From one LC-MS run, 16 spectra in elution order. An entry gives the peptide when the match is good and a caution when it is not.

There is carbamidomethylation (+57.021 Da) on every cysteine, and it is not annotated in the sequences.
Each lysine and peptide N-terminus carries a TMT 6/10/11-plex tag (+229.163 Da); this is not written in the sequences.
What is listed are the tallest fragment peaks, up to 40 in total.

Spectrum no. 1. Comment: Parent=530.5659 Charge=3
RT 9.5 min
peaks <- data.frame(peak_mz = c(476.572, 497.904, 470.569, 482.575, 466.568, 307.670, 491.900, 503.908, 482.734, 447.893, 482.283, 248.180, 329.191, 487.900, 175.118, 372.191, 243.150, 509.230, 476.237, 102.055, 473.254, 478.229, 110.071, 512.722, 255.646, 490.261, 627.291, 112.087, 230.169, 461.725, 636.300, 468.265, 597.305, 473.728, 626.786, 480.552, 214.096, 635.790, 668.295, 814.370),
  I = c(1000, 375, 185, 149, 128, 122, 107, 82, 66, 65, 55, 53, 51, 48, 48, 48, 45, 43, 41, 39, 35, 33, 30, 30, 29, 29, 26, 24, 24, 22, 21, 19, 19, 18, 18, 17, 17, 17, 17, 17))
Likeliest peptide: S(+79.97)SSM(+15.99)EEERPGR [35%]; else SSS(+79.97)M(+15.99)EEERPGR [30%]; else SS(+79.97)SM(+15.99)EEERPGR [30%]
These differ only in where the modification sits.
Ion assignments (top candidate): 497.904 precursor-98(3+); 307.670 y5(2+); 329.191 y3; 175.118 y1; 372.191 y6(2+); 243.150 y4(2+); 509.230 precursor-64(3+); 102.055 immonium E; 473.254 b3-98; 112.087 immonium R-17; 230.169 tag ion; 468.265 y4-17; 597.305 y5-17

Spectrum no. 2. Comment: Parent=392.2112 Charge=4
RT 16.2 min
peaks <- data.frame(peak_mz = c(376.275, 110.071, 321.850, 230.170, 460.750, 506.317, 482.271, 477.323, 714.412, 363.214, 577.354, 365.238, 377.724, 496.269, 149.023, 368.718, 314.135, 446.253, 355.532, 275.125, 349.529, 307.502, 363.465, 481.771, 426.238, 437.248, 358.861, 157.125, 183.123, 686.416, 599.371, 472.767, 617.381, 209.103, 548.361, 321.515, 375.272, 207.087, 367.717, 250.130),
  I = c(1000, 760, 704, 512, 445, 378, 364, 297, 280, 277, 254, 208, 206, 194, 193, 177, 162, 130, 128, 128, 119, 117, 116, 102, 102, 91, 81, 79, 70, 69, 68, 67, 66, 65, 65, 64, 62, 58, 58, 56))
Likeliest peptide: YLAHHS(+79.97)ATK [99%]
Precursor mass error: -0.8 ppm
Ion assignments: 376.275 y1; 110.071 immonium H; 230.170 tag ion; 460.750 b6-98(2+); 506.317 b2; 477.323 y2; 714.412 b4; 577.354 b3; 365.238 a1; 377.724 y5-98(2+); 496.269 b7-98(2+); 446.253 y6-98(2+); 275.125 int HH; 481.771 y7-98(2+); 426.238 b5(2+); 686.416 a4; 617.381 y4-98; 209.103 int AH; 548.361 y3; 367.717 precursor-98(4+)

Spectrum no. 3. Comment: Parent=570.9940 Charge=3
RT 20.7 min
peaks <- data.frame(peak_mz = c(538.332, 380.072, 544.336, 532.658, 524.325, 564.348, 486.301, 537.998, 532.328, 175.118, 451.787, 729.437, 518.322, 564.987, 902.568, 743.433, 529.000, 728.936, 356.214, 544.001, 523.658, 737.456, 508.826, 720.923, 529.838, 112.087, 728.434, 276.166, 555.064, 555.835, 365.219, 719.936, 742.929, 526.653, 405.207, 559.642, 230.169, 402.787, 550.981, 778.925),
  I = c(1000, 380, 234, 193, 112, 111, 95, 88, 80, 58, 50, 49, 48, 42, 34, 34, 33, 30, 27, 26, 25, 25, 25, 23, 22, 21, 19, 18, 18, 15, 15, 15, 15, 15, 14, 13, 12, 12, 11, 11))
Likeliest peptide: KSLDRS(+79.97)PLTR [99%]
Precursor mass error: +0.4 ppm
Ion assignments: 538.332 precursor-98(3+); 564.348 b6-98(2+); 486.301 y4; 175.118 y1; 451.787 b4(2+); 564.987 precursor-18(3+); 902.568 b4; 356.214 y6-98(2+); 529.838 b5(2+); 112.087 immonium R-17; 276.166 y2; 719.936 b9-98(2+); 405.207 y6(2+); 230.169 tag ion

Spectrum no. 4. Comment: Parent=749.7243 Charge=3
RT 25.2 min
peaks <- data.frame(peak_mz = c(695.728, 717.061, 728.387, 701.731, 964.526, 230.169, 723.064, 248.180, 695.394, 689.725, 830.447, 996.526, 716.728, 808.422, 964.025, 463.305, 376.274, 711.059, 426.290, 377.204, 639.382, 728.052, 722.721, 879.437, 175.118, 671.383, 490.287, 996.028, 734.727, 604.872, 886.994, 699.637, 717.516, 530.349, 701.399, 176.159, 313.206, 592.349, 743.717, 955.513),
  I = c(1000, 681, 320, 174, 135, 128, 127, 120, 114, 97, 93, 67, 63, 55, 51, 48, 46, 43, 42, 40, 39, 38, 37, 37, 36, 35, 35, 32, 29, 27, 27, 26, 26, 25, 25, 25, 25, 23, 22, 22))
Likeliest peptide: M(+15.99)LPQAKES(+79.97)SEESK [98%]
Precursor mass error: +1.6 ppm
Ion assignments: 717.061 precursor-98(3+); 728.387 precursor-64(3+); 230.169 tag ion; 830.447 y11-98(2+); 808.422 y5; 463.305 y2; 376.274 y1; 426.290 b2-64; 377.204 b1; 879.437 y11(2+); 671.383 b8-98(2+); 490.287 b2; 886.994 y12-98(2+); 592.349 y3; 743.717 precursor-18(3+)

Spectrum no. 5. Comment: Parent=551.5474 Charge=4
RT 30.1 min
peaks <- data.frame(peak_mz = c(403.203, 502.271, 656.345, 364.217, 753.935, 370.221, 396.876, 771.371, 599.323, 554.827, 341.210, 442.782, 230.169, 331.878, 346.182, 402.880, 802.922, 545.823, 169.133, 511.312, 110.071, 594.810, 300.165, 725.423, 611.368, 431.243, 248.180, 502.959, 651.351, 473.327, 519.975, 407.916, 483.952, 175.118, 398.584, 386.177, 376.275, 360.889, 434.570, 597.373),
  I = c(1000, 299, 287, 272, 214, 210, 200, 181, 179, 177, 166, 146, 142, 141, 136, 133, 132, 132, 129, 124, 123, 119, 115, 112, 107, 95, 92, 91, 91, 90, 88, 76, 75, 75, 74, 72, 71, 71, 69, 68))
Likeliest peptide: VKS(+79.97)EHSLLDGPVGGGGR [95%]
Precursor mass error: +1.9 ppm
Ion assignments: 403.203 y5; 502.271 y6; 656.345 y8; 753.935 b10-98(2+); 771.371 y9; 599.323 y7; 554.827 b6-98(2+); 442.782 b4-98(2+); 230.169 tag ion; 346.182 y4; 402.880 b6(3+); 802.922 b10(2+); 511.312 b5-98(2+); 110.071 immonium H; 594.810 b6-18(2+); 300.165 y7(2+); 725.423 b9-98(2+); 611.368 b7-98(2+); 651.351 b7-18(2+); 175.118 y1; 386.177 y5-17

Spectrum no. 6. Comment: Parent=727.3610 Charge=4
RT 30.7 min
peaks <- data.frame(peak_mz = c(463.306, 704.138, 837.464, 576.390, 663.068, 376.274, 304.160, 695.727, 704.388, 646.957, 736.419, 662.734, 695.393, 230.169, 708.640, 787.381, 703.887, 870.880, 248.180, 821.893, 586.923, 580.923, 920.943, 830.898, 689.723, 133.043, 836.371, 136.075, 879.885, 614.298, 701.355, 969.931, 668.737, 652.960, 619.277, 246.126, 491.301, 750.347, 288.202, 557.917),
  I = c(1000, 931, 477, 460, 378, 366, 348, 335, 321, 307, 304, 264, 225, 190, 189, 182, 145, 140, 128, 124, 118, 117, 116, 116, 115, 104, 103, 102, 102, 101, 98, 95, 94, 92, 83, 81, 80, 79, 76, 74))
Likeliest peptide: NKSES(+79.97)HYDGDSPTLTCLSK [70%]; else NKS(+79.97)ESHYDGDSPTLTCLSK [30%]
These differ only in where the modification sits.
Ion assignments (top candidate): 463.306 y2; 837.464 y5; 576.390 y3; 376.274 y1; 736.419 y4; 230.169 tag ion; 787.381 b10-98(2+); 870.880 b11-18(2+); 586.923 b11(3+); 830.898 b11-98(2+); 133.043 immonium C(cam); 836.371 b10(2+); 136.075 immonium Y; 879.885 b11(2+); 701.355 b8-98(2+); 969.931 b13-18(2+); 652.960 b13(3+); 619.277 b12(3+); 750.347 b8(2+); 557.917 b10(3+)

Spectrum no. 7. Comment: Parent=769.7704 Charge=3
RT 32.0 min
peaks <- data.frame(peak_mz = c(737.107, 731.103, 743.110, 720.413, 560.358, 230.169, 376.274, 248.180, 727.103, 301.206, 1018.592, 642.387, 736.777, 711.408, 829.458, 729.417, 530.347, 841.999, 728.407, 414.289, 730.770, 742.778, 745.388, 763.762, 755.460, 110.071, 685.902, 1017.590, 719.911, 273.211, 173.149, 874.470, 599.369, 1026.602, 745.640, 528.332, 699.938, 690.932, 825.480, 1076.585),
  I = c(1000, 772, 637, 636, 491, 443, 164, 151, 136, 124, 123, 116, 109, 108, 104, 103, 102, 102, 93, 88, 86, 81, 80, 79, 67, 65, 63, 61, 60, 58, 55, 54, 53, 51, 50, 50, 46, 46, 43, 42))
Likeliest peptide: ALNAETPKSS(+79.97)PLPSK [95%]
Precursor mass error: +1.7 ppm
Ion assignments: 737.107 precursor-98(3+); 720.413 b10-98(2+); 560.358 y3; 230.169 tag ion; 376.274 y1; 301.206 b1; 642.387 b8(2+); 829.458 b6; 728.407 b5; 414.289 b2; 763.762 precursor-18(3+); 685.902 b9(2+); 273.211 a1; 874.470 b12(2+); 599.369 b4; 528.332 b3; 690.932 y9-98(2+); 825.480 b12-98(2+)

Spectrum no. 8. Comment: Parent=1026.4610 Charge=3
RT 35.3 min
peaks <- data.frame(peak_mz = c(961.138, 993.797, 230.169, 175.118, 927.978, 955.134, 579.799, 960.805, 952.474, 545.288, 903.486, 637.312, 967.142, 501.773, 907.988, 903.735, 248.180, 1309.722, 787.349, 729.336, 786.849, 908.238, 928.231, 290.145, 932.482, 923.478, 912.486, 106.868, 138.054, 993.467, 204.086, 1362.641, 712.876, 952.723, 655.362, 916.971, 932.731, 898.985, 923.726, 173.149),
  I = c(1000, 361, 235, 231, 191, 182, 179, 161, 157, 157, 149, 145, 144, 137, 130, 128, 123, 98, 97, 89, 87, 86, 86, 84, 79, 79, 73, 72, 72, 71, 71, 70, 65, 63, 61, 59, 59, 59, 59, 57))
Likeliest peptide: KSELMFDDS(+79.97)DDSS(+79.97)PEKEDR [45%]; else KSELMFDDS(+79.97)DDS(+79.97)SPEKEDR [45%]
These differ only in where the modification sits.
Ion assignments (top candidate): 993.797 precursor-98(3+); 230.169 tag ion; 175.118 y1; 579.799 y8-98(2+); 637.312 y9-98(2+); 501.773 y6(2+); 1309.722 b7; 290.145 y2; 712.876 b8(2+); 655.362 b7(2+)

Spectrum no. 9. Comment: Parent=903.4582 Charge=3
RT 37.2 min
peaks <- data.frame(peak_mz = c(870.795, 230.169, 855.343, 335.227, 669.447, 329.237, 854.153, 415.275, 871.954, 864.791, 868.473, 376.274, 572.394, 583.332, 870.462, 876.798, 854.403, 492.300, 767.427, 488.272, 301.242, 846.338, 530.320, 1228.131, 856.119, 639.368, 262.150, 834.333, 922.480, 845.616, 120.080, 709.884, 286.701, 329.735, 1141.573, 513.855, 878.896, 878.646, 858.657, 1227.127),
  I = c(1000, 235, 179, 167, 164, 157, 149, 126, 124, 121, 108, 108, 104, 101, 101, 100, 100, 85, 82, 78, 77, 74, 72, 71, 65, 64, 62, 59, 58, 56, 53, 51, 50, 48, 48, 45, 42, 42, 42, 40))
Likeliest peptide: VYFQTPTGS(+79.97)TEETETPVRK [65%]; else VYFQTPT(+79.97)GSTEETETPVRK [25%]; else VYFQTPTGST(+79.97)EETETPVRK [5%]
These differ only in where the modification sits.
Ion assignments (top candidate): 870.795 precursor-98(3+); 230.169 tag ion; 329.237 b1; 415.275 y5(2+); 871.954 y14-98(2+); 868.473 b5; 376.274 y1; 492.300 b2; 767.427 b4; 301.242 a1; 530.320 y7(2+); 639.368 b3; 922.480 y15-98(2+); 120.080 immonium F; 709.884 y10(2+); 1141.573 y18-98(2+)

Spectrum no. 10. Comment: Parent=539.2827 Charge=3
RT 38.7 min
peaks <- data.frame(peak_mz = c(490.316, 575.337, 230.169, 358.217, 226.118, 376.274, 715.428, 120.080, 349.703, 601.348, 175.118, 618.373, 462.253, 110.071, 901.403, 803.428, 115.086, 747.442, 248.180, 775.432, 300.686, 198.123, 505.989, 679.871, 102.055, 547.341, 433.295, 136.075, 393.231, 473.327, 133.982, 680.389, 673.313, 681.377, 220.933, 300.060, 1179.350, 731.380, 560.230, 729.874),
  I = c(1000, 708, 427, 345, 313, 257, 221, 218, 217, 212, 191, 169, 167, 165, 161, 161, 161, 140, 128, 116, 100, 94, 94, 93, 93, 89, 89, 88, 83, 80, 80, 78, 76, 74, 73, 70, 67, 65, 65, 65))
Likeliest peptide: YS(+79.97)LPMPQGGK [99%]
Precursor mass error: +1.0 ppm
Ion assignments: 490.316 y3; 575.337 b3-98; 230.169 tag ion; 358.217 y5(2+); 226.118 int PQ; 376.274 y1; 715.428 y5; 349.703 y5-17(2+); 601.348 y4-17; 618.373 y4; 462.253 b2-98; 901.403 b5; 803.428 b5-98; 198.123 int PQ-28; 433.295 y2; 136.075 immonium Y; 393.231 b1; 673.313 b3; 560.230 b2

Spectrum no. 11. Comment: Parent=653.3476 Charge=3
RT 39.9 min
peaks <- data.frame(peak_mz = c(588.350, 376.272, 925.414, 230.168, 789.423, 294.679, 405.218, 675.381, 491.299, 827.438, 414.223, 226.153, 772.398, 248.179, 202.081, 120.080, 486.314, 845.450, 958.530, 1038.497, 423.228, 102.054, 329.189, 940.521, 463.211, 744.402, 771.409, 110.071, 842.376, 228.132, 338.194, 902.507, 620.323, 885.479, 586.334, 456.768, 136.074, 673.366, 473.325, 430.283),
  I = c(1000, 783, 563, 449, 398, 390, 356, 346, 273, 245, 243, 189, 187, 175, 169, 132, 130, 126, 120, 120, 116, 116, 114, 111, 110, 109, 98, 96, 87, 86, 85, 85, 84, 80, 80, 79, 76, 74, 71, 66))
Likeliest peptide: LSS(+79.97)SSATLLNSPDK [45%]; else LSSS(+79.97)SATLLNSPDK [40%]; else LSSSS(+79.97)ATLLNSPDK [15%]
These differ only in where the modification sits.
Ion assignments (top candidate): 588.350 y3; 376.272 y1; 925.414 b7-18; 230.168 tag ion; 789.423 y5; 294.679 y3(2+); 675.381 y4; 491.299 y2; 772.398 y5-17; 202.081 int NS; 845.450 b7-98; 958.530 b8-98; 1038.497 b8-18; 329.189 y4-18(2+); 744.402 b6-98; 771.409 y5-18; 842.376 b6; 228.132 int LN; 338.194 y4(2+); 902.507 y6; 885.479 y6-17; 586.334 b4-98; 673.366 b5-98; 430.283 b2

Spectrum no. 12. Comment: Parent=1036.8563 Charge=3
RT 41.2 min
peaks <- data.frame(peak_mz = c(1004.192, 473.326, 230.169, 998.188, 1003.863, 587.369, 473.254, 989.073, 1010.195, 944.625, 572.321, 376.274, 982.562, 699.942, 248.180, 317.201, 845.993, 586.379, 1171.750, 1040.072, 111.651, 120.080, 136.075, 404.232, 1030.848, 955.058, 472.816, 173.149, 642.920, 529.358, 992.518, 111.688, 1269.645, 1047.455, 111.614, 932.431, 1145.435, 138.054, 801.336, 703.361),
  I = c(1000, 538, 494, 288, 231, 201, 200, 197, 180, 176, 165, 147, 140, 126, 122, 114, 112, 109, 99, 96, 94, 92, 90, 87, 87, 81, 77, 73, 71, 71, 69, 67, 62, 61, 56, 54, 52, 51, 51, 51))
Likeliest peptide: SSS(+79.97)VMNDDSSVYENLNIKNPK [95%]
Precursor mass error: +0.5 ppm
Ion assignments: 1004.192 precursor-98(3+); 473.326 y2; 230.169 tag ion; 587.369 y3; 473.254 b3-98; 944.625 y4; 572.321 b4-98; 376.274 y1; 982.562 y13(2+); 699.942 y8(2+); 317.201 b1; 845.993 y10(2+); 586.379 y6(2+); 1171.750 y6; 1040.072 y14(2+); 136.075 immonium Y; 404.232 b2; 1030.848 precursor-18(3+); 472.816 y4(2+); 642.920 y7(2+); 529.358 y5(2+); 1047.455 b8-98; 932.431 b7-98; 1145.435 b8; 801.336 b5; 703.361 b5-98

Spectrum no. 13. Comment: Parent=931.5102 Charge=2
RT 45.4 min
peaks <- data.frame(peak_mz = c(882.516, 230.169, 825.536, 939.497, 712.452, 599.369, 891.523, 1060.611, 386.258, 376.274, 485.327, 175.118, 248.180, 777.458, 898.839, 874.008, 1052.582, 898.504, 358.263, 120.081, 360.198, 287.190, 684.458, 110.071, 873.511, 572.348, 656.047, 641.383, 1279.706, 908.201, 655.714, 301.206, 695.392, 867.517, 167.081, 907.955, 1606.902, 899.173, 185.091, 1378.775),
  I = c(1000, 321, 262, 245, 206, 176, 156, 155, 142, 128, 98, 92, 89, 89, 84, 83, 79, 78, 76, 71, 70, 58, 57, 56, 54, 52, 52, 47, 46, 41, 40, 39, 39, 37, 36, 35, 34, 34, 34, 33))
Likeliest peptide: GVVNILPGSGS(+79.97)LVGQR [50%]; else GVVNILPGS(+79.97)GSLVGQR [50%]
These differ only in where the modification sits.
Ion assignments (top candidate): 882.516 precursor-98(2+); 230.169 tag ion; 825.536 b6; 939.497 y10-98; 712.452 b5; 599.369 b4; 386.258 b2; 485.327 b3; 175.118 y1; 1052.582 y11-98; 358.263 a2; 360.198 y3; 287.190 b1; 684.458 a5; 572.348 y5; 1279.706 y13-98; 1378.775 y14-98

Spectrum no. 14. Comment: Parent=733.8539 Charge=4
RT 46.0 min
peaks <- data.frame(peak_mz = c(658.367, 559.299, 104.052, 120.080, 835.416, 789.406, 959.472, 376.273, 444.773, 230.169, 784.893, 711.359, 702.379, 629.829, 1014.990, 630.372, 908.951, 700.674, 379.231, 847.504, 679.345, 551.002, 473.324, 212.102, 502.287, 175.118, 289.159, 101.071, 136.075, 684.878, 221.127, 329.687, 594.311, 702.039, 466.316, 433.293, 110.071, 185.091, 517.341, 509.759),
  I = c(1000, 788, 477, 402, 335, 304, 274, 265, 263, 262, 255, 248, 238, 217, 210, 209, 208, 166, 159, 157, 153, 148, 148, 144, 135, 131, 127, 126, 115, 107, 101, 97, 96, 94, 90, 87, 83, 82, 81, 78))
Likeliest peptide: AGSNVMQTFTFYAS(+79.97)DDKLENR [99%]
Precursor mass error: -0.5 ppm
Ion assignments: 658.367 b5; 559.299 b4; 104.052 immonium M; 120.080 immonium F; 835.416 y12-98(2+); 789.406 b6; 959.472 y14-98(2+); 444.773 y5(2+); 230.169 tag ion; 784.893 y11-98(2+); 711.359 y10-98(2+); 629.829 y9-98(2+); 630.372 a5; 908.951 y13-98(2+); 502.287 y6(2+); 175.118 y1; 289.159 y2; 101.071 immonium Q; 136.075 immonium Y; 594.311 y8-98(2+)

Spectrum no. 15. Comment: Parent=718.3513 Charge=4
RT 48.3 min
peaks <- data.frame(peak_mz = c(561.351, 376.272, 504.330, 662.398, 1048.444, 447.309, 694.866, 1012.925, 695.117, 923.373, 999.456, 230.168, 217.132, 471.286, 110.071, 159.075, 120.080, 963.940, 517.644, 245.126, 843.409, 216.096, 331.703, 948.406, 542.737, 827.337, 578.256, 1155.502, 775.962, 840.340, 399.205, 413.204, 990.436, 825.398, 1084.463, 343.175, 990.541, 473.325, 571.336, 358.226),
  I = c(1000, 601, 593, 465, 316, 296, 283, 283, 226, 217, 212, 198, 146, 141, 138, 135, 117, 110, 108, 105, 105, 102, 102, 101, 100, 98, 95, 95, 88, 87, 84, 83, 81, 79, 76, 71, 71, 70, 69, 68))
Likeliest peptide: QS(+79.97)SGGGGTPFMAEHLEEALTGGAK [55%]; else QSS(+79.97)GGGGTPFMAEHLEEALTGGAK [40%]
These differ only in where the modification sits.
Ion assignments (top candidate): 561.351 y4; 376.272 y1; 504.330 y3; 662.398 y5; 1048.444 b18(2+); 447.309 y2; 1012.925 b17(2+); 923.373 b8-18; 999.456 b18-98(2+); 230.168 tag ion; 217.132 int PF-28; 110.071 immonium H; 159.075 int GT; 120.080 immonium F; 963.940 b17-98(2+); 245.126 int PF; 843.409 b8-98; 216.096 int GGT; 331.703 y5(2+); 948.406 b16(2+); 827.337 b14(2+); 1155.502 b20(2+); 840.340 b7; 358.226 b1

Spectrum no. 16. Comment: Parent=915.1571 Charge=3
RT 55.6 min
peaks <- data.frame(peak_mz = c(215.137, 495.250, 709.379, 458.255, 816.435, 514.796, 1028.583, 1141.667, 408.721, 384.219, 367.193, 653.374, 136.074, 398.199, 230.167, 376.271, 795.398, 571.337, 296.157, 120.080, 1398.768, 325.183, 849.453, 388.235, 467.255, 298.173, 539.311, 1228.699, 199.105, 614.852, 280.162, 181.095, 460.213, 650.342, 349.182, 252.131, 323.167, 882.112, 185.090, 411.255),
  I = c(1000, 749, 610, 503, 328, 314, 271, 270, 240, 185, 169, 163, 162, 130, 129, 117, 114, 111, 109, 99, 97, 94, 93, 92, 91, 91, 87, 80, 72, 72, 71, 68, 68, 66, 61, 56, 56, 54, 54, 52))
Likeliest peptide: ASPPAYVLLSST(+79.97)PSLLQPPTAQPV [55%]; else ASPPAYVLLSS(+79.97)TPSLLQPPTAQPV [15%]; else ASPPAYVLLSSTPS(+79.97)LLQPPTAQPV [15%]
These differ only in where the modification sits.
Ion assignments (top candidate): 215.137 y2; 495.250 int PPTAQ; 709.379 y7; 816.435 b6; 1028.583 b8; 1141.667 b9; 367.193 int PPTA; 653.374 b5; 136.074 immonium Y; 398.199 int PTAQ; 230.167 tag ion; 296.157 int PPT; 1398.768 b12-98; 325.183 y3-18; 388.235 b2; 298.173 int PSL; 539.311 int PSLLQ; 1228.699 b10; 199.105 int PT; 280.162 int PSL-18; 181.095 int PT-18; 323.167 int QPP; 185.090 int SP; 411.255 int PSLL

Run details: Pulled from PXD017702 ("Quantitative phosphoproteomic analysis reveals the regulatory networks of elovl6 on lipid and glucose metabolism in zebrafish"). The sample was prepared from Danio rerio. Sample conditions: material: liver; extract: IMAC phosphopeptide enrichment; tmt mix: wild type and elovl6 knockout livers. Digestion: trypsin. Acquisition details: instrument Q Exactive Plus, fragmentation HCD.